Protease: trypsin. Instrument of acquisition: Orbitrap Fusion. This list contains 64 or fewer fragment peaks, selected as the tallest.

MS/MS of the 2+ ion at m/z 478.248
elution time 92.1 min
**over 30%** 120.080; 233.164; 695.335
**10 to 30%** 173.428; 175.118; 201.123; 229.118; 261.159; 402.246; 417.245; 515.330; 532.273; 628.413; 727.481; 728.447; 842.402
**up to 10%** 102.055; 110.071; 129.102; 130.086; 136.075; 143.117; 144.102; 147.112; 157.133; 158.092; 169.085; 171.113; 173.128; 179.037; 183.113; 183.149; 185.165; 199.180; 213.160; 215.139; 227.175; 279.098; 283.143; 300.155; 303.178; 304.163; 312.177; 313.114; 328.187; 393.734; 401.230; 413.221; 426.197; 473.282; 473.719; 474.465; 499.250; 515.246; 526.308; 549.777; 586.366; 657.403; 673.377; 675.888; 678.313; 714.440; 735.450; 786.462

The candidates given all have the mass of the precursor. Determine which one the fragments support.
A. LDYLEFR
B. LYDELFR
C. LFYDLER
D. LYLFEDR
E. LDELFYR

C
Matches among the b and y ions: 3 for A, 2 for B, 7 for C, 2 for D and 3 for E.

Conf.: firm, 99%
Peaks accounted for: {"695.34": "y5", "233.16": "a2", "120.08": "immonium F", "417.25": "y3", "532.27": "y4", "842.40": "y6", "201.12": "internal DL-CO", "175.12": "y1", "229.12": "internal DL", "261.16": "b2", "136.08": "immonium Y", "304.16": "y2", "158.09": "y1-NH3", "678.31": "y5-NH3", "515.25": "y4-NH3", "102.06": "immonium E", "279.10": "internal YD"}